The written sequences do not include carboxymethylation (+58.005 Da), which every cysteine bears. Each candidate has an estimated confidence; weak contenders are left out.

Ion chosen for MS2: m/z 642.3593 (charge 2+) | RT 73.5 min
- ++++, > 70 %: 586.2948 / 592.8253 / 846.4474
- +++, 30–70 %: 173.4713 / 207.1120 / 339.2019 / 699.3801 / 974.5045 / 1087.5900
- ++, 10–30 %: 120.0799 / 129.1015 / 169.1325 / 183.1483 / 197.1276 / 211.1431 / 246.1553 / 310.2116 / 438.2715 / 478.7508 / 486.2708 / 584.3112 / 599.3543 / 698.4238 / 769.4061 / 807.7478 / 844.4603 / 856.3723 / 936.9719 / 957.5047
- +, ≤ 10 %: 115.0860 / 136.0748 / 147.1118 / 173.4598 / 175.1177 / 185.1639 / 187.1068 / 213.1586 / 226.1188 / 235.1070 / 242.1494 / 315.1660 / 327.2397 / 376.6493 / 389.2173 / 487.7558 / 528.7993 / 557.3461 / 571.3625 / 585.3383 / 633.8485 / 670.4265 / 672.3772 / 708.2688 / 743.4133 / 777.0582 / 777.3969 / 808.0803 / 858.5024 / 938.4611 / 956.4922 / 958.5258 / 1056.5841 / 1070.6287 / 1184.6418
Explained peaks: 586.2948 is y5 | 846.4474 is y7 | 592.8253 is y10²⁺ | 974.5045 is y8 | 699.3801 is y6 | 1087.5900 is y9 | 339.2019 is int PLQ | 197.1276 is b2 | 246.1553 is y2 | 183.1483 is int PL-CO | 169.1325 is a2 | 438.2715 is b4 | 599.3543 is int PLQFL | 486.2708 is int PLQF | 211.1431 is int PL | 584.3112 is y10-NH3²⁺ | 478.7508 is y8-H2O²⁺ | 310.2116 is b3 | 698.4238 is b6 | 120.0799 is F immonium | 585.3383 is b5 | 175.1177 is y1 | 242.1494 is int LQ | 1184.6418 is y10 | 670.4265 is a6 | 389.2173 is int LQF | 487.7558 is y8²⁺ | 633.8485 is parent-NH3²⁺ | 557.3461 is a5 | 956.4922 is y8-H2O
Best hit: VPLQFLPNEAR (confidence 99%)
Formula: C59H94N16O16
Protein match: NADH dehydrogenase [ubiquinone] 1 subunit C2 (NDUFC2, A0A4X1UCN9)
Neutral mass: 1282.704 Da
Order not shown by the fragments: P7-E9

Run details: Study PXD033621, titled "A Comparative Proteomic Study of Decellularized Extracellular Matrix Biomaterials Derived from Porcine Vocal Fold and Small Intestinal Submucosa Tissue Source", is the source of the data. The analysed material came from Sus scrofa. The sample: material: vocal fold; treatment: native (not decellularized). Proteolysis was carried out with trypsin. Mass spectrometer: Orbitrap Fusion.